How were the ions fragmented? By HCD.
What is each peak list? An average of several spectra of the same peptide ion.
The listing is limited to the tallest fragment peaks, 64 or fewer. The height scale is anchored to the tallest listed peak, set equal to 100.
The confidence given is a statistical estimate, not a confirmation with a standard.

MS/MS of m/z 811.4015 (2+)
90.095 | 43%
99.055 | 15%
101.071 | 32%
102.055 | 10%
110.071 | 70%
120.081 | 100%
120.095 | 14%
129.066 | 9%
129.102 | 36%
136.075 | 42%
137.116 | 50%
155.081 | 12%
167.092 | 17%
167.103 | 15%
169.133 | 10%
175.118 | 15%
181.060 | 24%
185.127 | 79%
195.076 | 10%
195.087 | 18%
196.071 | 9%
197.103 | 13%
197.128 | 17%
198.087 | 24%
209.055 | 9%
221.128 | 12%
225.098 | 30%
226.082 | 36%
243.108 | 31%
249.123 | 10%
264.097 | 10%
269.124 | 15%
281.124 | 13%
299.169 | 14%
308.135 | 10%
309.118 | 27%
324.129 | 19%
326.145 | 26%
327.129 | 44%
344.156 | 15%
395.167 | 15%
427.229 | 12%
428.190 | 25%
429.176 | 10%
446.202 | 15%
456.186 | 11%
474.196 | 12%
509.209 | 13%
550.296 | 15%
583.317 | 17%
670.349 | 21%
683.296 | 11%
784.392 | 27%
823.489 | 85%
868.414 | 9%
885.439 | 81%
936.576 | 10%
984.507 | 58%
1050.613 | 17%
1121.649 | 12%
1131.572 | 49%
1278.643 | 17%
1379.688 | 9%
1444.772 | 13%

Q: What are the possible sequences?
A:
1. QNTFFVTNSGVQNR(+10) | secure, 99%

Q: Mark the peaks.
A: 185.127 y1, 299.169 y2, 427.229 y3, 583.317 y5, 670.349 y6, 784.392 y7, 885.439 y8, 984.507 y9, 1131.572 y10, 1278.643 y11, 1379.688 y12, 243.108 b2, 344.156 b3, 868.414 y8-NH3, 225.098 b2-H2O, 226.082 b2-NH3, 326.145 b3-H2O, 327.129 b3-NH3, 474.196 b4-NH3, 101.071 a1, 221.128 int TF-CO, 249.123 int TF, 120.081 immonium F